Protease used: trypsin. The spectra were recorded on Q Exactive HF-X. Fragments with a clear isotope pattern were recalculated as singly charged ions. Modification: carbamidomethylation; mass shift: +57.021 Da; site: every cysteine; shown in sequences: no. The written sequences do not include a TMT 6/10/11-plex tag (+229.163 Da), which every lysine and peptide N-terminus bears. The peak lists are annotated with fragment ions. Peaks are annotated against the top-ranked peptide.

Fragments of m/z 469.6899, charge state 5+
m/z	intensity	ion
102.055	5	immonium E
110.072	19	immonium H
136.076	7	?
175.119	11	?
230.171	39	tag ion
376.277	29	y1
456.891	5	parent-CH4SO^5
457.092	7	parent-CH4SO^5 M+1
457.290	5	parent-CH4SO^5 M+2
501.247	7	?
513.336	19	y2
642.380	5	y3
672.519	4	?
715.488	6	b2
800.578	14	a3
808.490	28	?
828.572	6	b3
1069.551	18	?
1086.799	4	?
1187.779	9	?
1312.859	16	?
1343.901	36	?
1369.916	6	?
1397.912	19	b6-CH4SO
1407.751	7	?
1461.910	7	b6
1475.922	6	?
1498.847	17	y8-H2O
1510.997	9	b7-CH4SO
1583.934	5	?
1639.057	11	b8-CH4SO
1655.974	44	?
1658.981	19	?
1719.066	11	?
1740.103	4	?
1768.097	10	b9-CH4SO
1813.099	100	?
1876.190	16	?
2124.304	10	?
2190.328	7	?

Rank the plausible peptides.
KQIM[+15.9949]KEIQEHK - almost certain

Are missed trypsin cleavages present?
2 (after K1 and K5).

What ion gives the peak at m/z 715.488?
m/z 715.488 corresponds to b2, i.e. the first 2 residues (KQ), charge 1+.